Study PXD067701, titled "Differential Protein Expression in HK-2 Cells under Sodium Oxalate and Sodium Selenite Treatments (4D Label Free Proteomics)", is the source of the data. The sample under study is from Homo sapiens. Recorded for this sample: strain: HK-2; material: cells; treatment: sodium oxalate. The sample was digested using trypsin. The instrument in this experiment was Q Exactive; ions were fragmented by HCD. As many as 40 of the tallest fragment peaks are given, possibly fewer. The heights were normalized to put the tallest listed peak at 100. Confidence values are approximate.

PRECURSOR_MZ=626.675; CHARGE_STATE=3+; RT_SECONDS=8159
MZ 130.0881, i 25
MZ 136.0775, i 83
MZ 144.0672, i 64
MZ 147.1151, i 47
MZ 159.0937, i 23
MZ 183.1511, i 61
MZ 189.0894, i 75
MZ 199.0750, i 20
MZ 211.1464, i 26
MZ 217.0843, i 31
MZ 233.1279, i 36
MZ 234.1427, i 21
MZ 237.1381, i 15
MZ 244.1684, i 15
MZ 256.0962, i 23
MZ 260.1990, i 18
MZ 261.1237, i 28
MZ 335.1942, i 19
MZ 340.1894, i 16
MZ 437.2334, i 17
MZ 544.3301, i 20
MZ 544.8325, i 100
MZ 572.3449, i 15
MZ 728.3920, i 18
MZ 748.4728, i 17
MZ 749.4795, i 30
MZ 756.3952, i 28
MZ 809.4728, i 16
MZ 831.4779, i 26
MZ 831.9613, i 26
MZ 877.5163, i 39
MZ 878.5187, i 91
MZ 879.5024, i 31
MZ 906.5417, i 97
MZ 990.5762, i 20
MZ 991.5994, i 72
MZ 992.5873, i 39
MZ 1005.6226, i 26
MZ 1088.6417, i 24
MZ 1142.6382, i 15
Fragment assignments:
- y8, 906.54
- imm Y, 136.08
- a2, 189.09
- y1, 147.12
- b2, 217.08
- y9, 1005.62
- y1-NH3, 130.09
- y3-H2O++, 159.09
- b3-H2O, 256.10
- y2, 234.14
- b2-H2O, 199.08
- y3, 335.19
- int LWH, 437.23
- y7, 809.47
- y6-NH3++, 340.19
- int PLTFI, 572.34
- y10, 1142.64
Peptide: DTGYLWHVPLTFITSK [0.90]
Modified residues: none
Chemical formula: C90H132N20O24
Theoretical neutral mass: 1876.9723 Da
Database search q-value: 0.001
Taxon: Homo sapiens
Stretches of unproven order: D1-T2, G3-W6, L10-I13